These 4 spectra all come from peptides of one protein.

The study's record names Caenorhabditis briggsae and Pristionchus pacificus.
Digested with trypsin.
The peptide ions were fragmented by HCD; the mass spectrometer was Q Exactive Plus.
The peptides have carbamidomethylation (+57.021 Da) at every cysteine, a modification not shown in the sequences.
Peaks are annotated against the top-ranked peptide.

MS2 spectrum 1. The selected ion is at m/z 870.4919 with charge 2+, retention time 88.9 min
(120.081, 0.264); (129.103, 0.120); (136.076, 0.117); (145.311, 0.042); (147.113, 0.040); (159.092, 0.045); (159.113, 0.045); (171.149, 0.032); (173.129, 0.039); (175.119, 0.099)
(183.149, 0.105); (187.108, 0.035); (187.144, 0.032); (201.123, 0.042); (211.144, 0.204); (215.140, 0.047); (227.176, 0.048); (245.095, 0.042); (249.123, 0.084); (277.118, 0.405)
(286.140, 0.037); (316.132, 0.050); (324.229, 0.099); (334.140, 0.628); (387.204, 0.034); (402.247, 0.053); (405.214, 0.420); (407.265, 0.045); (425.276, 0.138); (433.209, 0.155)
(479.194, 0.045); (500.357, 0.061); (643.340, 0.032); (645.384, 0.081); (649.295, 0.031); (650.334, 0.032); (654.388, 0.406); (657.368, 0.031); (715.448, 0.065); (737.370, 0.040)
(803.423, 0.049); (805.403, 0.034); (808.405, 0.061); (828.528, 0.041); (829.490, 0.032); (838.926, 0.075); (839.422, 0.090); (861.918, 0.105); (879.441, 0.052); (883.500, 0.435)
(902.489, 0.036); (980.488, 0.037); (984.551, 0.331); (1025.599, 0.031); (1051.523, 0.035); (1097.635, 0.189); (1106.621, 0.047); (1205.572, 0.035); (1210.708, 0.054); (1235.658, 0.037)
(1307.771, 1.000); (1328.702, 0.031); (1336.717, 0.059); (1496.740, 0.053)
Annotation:
175.119  y1
500.357  y4
883.500  y8
984.551  y9
1097.635  y10
1210.708  y11
1307.771  y12
654.388  y12^2
277.118  b2
334.140  b3
433.209  b4
643.340  b6
645.384  y12-18^2
316.132  b3-18
249.123  a2
405.214  a4
183.149  internal-PL-28
187.144  internal-LT-28
211.144  internal-PL
215.140  internal-LT
227.176  internal-LL
286.140  internal-EGV
324.229  internal-PLL
425.276  internal-PLLT
120.081  immonium F
Rank 1: FEGVPLLTPNGDVLIR - 0.99
Likely co-fragmented peptide: M(ox)PCTEDYLSLILNR/2 at m/z 870.92, with b2 245.095, y3 402.247, y6 715.448, y7 828.528, y9 1106.621, y10 1235.658, y11 1336.717, y12 1496.740

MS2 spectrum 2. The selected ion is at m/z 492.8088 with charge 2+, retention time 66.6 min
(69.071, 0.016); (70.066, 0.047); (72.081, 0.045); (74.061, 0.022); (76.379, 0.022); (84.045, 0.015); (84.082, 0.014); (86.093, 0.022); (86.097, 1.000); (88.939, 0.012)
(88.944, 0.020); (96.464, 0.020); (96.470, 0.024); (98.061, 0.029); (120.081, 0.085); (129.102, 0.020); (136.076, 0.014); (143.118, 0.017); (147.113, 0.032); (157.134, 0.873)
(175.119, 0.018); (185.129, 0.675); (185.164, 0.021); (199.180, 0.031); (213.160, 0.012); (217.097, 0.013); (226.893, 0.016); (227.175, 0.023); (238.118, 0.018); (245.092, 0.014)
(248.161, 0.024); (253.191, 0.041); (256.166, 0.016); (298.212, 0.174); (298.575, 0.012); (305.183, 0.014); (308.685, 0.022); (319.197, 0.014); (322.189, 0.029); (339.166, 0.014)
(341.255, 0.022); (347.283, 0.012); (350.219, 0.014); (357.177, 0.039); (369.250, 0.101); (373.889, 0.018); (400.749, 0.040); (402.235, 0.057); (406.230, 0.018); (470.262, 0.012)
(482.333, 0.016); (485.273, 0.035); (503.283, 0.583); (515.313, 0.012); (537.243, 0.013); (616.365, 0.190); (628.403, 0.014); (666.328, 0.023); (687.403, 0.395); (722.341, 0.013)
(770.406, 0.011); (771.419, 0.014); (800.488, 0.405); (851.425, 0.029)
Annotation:
147.113  y1
248.161  y2
319.197  y3
406.230  y4
503.283  y5
616.365  y6
308.685  y6^2
687.403  y7
800.488  y8
400.749  y8^2
185.129  b2
298.212  b3
369.250  b4
482.333  b5
129.102  y1-18
485.273  y5-18
157.134  a2
341.255  a4
199.180  internal-II-28
227.175  internal-II
357.177  internal-PSAT
70.066  immonium P
74.061  immonium T
84.082  immonium K-17
86.097  immonium L/I
Rank 1: AIIAIPSATK - 0.99

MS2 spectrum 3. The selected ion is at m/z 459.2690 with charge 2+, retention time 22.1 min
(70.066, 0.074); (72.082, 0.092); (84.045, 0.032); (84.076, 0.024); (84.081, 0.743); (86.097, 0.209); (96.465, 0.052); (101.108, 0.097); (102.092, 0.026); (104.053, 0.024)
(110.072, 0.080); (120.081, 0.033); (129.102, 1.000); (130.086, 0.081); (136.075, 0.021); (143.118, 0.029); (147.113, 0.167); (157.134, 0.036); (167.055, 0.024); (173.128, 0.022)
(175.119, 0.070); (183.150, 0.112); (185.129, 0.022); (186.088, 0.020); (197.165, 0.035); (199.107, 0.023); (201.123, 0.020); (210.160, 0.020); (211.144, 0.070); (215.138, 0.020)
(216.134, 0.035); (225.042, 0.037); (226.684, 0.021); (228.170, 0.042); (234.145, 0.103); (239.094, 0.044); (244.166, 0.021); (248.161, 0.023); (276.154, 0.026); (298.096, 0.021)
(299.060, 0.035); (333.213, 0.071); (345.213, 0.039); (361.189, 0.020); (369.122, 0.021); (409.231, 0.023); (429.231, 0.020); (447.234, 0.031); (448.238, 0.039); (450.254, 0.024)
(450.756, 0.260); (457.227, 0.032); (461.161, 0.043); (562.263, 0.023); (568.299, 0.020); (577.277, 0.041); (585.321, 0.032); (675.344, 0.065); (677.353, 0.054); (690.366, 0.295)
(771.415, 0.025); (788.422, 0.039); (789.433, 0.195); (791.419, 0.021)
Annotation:
147.113  y1
234.145  y2
333.213  y3
448.238  y4
577.277  y5
690.366  y6
789.433  y7
228.170  b2
585.321  b5
771.415  b7
129.102  y1-18
130.086  y1-17
216.134  y2-18
210.160  b2-18
211.144  b2-17
568.299  b5-17
101.108  a1
450.756  parent-17^2
457.227  internal-VLED
72.082  immonium V
84.045  immonium E-18
84.081  immonium K-17
86.097  immonium L/I
Rank 1: KVLEDVSK - 0.99

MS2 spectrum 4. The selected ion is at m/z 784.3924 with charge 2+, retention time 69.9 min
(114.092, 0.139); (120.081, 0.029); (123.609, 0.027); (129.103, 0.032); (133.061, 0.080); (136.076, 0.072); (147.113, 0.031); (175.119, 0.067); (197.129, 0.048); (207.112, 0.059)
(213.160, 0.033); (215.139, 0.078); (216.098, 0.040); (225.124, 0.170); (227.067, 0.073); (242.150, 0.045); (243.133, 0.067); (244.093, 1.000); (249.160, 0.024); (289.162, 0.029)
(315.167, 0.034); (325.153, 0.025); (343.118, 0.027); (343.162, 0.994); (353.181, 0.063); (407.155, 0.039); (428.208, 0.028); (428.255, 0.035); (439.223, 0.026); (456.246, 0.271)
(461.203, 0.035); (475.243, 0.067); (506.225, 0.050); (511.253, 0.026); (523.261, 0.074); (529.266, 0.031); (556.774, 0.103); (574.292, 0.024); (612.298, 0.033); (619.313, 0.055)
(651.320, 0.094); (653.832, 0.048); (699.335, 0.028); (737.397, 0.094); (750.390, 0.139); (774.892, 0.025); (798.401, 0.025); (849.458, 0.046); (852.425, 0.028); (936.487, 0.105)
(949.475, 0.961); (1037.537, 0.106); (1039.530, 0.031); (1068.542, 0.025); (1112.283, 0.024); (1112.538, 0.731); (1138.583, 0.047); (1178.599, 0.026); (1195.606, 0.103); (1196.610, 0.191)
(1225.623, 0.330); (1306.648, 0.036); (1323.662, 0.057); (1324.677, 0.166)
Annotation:
175.119  y1
737.397  y6
852.425  y7
949.475  y8
475.243  y8^2
1112.538  y9
556.774  y9^2
1225.623  y10
244.093  b2
343.162  b3
456.246  b4
619.313  b5
227.067  b2-17
325.153  b3-18
439.223  b4-17
699.335  b6-17
216.098  a2
315.167  a3
213.160  internal-VI
136.076  immonium Y
Rank 1: DQVIYPDTVYQAR - 0.99

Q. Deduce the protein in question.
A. Acetyl-CoA deacylase (WBGene00114723, A0A2A6B447, Pristionchus pacificus).

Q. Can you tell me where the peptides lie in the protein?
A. AIIAIPSATK (387-396), KVLEDVSK (875-882), FEGVPLLTPNGDVLIR (919-934), DQVIYPDTVYQAR (998-1010).

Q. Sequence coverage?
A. Coverage = 47/1136 residues = 4%.